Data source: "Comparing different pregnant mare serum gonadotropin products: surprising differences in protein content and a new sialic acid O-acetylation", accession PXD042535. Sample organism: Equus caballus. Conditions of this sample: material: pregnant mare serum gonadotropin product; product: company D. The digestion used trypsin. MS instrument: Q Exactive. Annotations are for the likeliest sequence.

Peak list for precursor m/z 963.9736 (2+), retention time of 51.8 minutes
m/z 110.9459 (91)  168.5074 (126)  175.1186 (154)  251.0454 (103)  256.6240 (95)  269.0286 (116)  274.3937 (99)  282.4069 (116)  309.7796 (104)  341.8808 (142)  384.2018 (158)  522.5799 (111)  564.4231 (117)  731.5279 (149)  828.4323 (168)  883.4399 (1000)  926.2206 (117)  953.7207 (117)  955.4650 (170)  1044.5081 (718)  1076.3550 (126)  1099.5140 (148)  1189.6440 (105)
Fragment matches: {"y1 +R": 175.1186, "y9": 828.4323, "y11 +SE": 1044.5081, "b8": 883.4399, "b10 +SE": 1099.5140, "precursor-NH3^2+": 955.4650}
Plausible peptides:
1) VNPFRPGDSEAPSAAGAQR, 60%
Observed mass: 1925.933 Da